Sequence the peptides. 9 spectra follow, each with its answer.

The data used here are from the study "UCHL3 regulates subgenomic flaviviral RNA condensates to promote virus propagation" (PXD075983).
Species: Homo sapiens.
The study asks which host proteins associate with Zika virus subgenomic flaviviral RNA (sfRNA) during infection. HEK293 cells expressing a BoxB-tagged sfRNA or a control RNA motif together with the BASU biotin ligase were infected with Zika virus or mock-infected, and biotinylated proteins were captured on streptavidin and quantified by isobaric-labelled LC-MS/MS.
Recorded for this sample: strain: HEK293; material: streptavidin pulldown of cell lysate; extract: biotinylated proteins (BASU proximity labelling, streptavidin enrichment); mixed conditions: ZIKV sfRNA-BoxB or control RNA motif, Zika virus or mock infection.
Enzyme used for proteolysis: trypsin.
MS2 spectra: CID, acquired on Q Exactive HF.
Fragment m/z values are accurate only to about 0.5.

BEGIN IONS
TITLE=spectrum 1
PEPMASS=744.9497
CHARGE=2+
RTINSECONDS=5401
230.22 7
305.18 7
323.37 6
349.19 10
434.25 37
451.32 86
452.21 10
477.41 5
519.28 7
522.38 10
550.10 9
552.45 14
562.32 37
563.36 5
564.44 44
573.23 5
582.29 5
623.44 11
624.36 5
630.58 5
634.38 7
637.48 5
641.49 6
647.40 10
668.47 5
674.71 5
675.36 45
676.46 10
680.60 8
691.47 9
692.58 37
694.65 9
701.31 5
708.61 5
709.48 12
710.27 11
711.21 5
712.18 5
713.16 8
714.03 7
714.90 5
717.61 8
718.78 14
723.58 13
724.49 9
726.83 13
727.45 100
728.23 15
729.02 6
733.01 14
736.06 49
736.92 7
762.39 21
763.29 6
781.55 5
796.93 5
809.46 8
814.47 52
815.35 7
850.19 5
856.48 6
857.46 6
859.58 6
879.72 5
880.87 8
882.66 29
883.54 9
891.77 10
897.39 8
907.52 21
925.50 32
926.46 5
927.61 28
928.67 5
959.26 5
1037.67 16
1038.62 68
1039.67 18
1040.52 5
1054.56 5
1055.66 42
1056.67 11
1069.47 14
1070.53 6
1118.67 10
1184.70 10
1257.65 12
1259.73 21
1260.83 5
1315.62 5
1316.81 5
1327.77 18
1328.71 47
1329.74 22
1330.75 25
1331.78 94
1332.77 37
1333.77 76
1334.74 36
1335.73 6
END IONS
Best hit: [+304.2071]-EQLSYLK[+304.2071]
Confidence: high
Also possible: none
PTMs: a TMTpro tag on the N-terminus and a TMTpro tag on K7
Assignments: 727.45: y3 | 451.32: y1 | 1038.62: b6 | 814.47: y4 | 736.06: precursor-H2O++ | 675.36: b3 | 564.44: y2 | 1055.66: y6 | 434.25: b1 | 562.32: b2 | 925.50: b5 | 927.61: y5 | 907.52: b5-H2O | 762.39: b4 | 1039.67: b6 iso1 | 1037.67: y6-H2O | 709.48: y3-H2O | 1056.67: y6 iso1 | 676.46: b3 iso1 | 647.40: a3 | 452.21: y1 iso1 | 815.35: y4 iso1 | 763.29: b4 iso1 | 563.36: b2 iso1 | 926.46: b5 iso1 | 928.67: y5 iso1

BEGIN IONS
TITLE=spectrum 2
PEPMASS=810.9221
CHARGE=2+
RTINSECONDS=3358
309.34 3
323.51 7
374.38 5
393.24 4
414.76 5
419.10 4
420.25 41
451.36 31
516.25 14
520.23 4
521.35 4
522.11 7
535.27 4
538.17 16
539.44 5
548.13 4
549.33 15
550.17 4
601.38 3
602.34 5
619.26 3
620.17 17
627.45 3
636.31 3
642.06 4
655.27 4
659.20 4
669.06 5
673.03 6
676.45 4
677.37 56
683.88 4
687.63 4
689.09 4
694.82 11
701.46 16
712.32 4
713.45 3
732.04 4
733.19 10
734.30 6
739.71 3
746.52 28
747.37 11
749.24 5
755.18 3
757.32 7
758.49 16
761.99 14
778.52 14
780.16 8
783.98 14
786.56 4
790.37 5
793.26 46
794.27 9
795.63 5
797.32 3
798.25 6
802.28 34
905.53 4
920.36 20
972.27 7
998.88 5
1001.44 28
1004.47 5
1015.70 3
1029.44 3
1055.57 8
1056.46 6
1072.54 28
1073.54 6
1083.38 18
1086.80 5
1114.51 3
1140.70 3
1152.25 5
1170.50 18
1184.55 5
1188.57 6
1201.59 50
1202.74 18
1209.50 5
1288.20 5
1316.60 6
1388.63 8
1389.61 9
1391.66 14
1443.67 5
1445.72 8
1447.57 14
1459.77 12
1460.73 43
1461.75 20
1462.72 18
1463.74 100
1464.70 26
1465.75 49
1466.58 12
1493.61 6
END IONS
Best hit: [+304.2071]-DEAGENYSK[+304.2071]
Confidence: high
Also possible: none
PTMs: a TMTpro tag on the N-terminus and a TMTpro tag on K9
Assignments: 677.37: b4 | 1201.59: y8 | 420.25: b1 | 802.28: precursor-H2O++ | 451.36: y1 | 1001.44: y6 | 1072.54: y7 | 920.36: b6 | 1202.74: y8 iso1 | 1083.38: b7 | 1170.50: b8 | 620.17: b3 | 538.17: y2 | 701.46: y3 | 549.33: b2 | 1055.57: y7-NH3 or a7 | 1073.54: y7 iso1 | 1184.55: y8-NH3 | 602.34: b3-H2O | 520.23: y2-H2O | 550.17: b2 iso1

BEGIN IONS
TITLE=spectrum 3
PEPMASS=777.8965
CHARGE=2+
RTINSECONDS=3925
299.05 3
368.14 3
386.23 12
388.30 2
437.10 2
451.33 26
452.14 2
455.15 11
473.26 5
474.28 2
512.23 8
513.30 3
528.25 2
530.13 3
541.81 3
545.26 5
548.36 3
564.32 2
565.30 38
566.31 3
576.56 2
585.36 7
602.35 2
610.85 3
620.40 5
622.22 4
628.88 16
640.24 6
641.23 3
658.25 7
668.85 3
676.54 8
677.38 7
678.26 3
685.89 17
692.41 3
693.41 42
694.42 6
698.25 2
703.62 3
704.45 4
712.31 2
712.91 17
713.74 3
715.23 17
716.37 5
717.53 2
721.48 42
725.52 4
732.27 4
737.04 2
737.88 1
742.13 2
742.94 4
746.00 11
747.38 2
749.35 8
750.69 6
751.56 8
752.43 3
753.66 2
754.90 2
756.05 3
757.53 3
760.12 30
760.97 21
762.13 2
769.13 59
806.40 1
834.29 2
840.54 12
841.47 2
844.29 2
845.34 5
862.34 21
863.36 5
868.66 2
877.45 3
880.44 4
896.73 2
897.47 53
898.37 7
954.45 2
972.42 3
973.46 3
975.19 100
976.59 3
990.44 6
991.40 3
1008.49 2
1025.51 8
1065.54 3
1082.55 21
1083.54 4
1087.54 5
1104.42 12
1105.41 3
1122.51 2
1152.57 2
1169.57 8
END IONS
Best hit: [+42.0106]-AANSSGQGFQNK[+304.2071]
Confidence: high
Also possible: none
PTMs: acetylation on the N-terminus and a TMTpro tag on K12
Assignments: 769.13: precursor-H2O++ | 897.47: y5 | 721.48: y11++ | 693.41: y3 | 565.30: y2 | 451.33: y1 | 1082.55: y7 | 862.34: b9 | 715.23: b8 | 685.89: y10++ | 628.88: y9++ | 386.23: b4 | 1104.42: b11 | 840.54: y4 | 455.15: b5-H2O | 1025.51: y6 | 1169.57: y8 | 512.23: b6-H2O | 658.25: b7 | 898.37: y5 iso1 | 694.42: y3 iso1 | 990.44: b10 | 640.24: b7-H2O | 473.26: b5 | 845.34: b9-NH3 | 863.36: b9 iso1 | 716.37: b8 iso1 | 880.44: y5-NH3 | 1083.54: y7 iso1 | 548.36: y2-NH3 | 1105.41: b11 iso1 | 1065.54: y7-NH3 | 566.31: y2 iso1 | 972.42: b10-H2O | 299.05: b3 | 530.13: b6 | 368.14: b4-H2O | 991.40: b10 iso1 | 1008.49: y6-NH3 | 474.28: b5 iso1 | 844.29: b9-H2O | 841.47: y4 iso1 | 452.14: y1 iso1

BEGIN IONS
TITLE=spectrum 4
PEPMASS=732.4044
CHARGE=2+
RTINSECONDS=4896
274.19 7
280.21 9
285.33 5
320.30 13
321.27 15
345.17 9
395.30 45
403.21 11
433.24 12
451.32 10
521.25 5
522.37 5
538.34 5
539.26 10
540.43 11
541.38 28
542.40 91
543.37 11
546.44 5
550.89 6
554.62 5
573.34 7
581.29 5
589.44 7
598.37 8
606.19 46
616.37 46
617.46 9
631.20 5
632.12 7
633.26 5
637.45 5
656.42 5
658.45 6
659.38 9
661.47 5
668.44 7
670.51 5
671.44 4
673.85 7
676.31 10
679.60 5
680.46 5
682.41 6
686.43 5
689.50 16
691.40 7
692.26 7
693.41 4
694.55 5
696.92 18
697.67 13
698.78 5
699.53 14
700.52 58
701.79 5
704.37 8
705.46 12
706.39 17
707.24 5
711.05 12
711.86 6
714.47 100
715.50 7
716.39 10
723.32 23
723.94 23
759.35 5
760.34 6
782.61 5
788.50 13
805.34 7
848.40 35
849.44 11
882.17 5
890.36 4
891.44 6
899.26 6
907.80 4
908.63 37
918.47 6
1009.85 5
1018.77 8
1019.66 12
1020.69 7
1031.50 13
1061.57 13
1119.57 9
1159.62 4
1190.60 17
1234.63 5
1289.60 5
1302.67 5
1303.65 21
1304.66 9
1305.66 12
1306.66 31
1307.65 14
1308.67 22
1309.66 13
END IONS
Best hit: [+304.2071]-QLIESADEVR
Confidence: fairly high
Also possible: none
PTMs: a TMTpro tag on the N-terminus
Assignments: 723.32: precursor-H2O++ | 1190.60: b8 | 1031.50: y9 | 788.50: b4 | 1061.57: b7 | 433.24: b1 | 403.21: y3 | 676.31: y6 | 659.38: b3 | 589.44: y5 | 274.19: y2 | 805.34: y7 | 658.45: y6-H2O | 546.44: b2 | 1289.60: b9

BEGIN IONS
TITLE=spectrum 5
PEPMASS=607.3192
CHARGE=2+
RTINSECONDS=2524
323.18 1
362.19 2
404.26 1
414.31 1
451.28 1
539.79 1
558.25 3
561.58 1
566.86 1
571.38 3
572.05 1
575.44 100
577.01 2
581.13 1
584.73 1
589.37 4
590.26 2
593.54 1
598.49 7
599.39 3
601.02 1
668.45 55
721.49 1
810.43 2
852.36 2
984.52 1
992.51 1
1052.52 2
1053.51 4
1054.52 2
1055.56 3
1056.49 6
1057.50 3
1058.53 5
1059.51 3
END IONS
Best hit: [+304.2071]-GPVYGM[+15.9949]NR
Confidence: fairly high
Also possible: none
PTMs: a TMTpro tag on the N-terminus and oxidation on M6
Assignments: 598.49: precursor-H2O++ | 558.25: b3

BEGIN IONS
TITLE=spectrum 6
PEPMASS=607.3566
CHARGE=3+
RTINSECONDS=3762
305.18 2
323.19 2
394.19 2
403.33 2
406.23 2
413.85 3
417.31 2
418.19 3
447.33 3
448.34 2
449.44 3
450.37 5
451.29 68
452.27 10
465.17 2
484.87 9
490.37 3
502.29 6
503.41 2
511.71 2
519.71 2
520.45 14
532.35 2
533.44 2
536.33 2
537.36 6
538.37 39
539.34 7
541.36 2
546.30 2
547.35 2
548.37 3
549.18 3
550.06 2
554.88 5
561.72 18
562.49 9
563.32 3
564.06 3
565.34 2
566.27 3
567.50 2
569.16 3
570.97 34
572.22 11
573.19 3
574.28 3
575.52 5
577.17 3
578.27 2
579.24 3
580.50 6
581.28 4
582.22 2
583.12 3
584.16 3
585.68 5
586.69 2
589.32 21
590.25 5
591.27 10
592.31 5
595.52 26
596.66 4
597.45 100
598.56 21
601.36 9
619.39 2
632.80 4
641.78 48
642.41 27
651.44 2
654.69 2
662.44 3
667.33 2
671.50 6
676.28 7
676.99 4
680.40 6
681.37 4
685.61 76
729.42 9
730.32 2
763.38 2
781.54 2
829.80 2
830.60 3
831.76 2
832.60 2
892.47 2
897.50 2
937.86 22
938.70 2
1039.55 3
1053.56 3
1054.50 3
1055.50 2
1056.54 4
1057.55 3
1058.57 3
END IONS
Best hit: [+304.2071]-QAGPAPAAATAASK[+304.2071]
Confidence: high
Also possible: none
PTMs: a TMTpro tag on the N-terminus and a TMTpro tag on K14
Assignments: 597.45: b11-H2O++ | 685.61: b13++ | 451.29: y1 | 641.78: b12++ | 538.37: y2 | 570.97: b10++ | 520.45: b9++ | 591.27: y3-H2O | 452.27: y1 iso1 | 601.36: precursor-H2O+++ | 484.87: b8++ | 729.42: b5 | 539.34: y2 iso1 | 680.40: y4 | 592.31: y3-H2O iso1 | 1039.55: b9 | 730.32: b5 iso1 | 781.54: y5 | 897.50: b7

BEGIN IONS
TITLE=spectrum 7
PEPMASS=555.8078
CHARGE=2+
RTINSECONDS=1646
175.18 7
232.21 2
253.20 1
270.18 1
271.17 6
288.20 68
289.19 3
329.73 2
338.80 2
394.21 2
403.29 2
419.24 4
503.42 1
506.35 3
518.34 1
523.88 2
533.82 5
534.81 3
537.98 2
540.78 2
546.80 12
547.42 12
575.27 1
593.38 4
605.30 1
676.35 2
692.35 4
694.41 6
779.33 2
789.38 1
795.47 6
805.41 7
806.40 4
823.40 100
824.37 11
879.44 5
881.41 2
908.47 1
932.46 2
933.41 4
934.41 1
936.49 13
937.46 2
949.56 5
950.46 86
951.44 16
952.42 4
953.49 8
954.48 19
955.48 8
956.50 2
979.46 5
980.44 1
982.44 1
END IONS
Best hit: [+304.2071]-NSSTEIR
Confidence: high
Also possible: none
PTMs: a TMTpro tag on the N-terminus
Assignments: 823.40: b5 | 288.20: y2 | 936.49: b6 | 546.80: precursor-H2O++ | 824.37: b5 iso1 | 805.41: b5-H2O | 175.18: y1 | 694.41: b4 | 271.17: y2-NH3 | 795.47: a5 | 593.38: b3 | 692.35: y6 | 419.24: b1 | 506.35: b2 | 676.35: b4-H2O | 937.46: b6 iso1

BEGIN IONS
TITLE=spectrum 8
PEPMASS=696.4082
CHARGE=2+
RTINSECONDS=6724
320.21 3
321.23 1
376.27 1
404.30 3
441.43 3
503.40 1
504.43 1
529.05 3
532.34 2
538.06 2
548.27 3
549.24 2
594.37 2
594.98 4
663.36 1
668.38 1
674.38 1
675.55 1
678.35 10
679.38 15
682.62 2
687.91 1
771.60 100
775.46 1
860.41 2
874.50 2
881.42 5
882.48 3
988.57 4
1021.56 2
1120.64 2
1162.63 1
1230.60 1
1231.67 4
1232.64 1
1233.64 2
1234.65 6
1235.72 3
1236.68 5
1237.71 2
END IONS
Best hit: [+304.2071]-VQWGVFVPR
Confidence: fairly high
Also possible: none
PTMs: a TMTpro tag on the N-terminus
Assignments: 988.57: y8 | 404.30: b1 | 1120.64: b7 | 532.34: b2 | 874.50: b5 | 1021.56: b6 | 775.46: b4

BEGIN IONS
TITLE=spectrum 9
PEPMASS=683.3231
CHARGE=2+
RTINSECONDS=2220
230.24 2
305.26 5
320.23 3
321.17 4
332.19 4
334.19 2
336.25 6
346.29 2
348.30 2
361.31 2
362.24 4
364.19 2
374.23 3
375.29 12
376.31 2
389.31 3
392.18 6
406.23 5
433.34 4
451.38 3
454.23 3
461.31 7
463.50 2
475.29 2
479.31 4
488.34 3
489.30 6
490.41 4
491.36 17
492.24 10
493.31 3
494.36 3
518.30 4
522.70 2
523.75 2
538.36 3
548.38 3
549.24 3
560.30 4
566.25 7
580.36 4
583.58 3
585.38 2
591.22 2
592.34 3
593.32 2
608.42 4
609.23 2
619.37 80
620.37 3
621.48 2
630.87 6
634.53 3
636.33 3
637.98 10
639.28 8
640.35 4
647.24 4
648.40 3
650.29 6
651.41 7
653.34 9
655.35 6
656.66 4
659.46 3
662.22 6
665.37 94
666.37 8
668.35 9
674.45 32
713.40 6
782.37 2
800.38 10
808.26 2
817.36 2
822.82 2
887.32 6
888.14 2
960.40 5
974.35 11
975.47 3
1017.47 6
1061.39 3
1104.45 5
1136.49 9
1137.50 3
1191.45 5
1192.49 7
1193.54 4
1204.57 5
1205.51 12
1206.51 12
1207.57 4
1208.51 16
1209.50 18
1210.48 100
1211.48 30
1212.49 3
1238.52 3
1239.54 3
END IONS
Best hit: [+304.2071]-SSSFSC[+57.0215]GSSR
Confidence: fairly high
Also possible: none
PTMs: a TMTpro tag on the N-terminus and carbamidomethylation on C6
Assignments: 674.45: precursor-H2O++ | 974.35: y9 | 800.38: b5 or y7 | 653.34: y6 | 461.31: b2-H2O | 887.32: y8 | 713.40: b4 | 1017.47: b7 | 406.23: y4 | 960.40: b6 | 1191.45: b9 | 1104.45: b8 | 332.19: y3-NH3 | 479.31: b2 | 548.38: b3-H2O | 538.36: a3 | 975.47: y9 iso1 | 888.14: y8 iso1 | 364.19: a1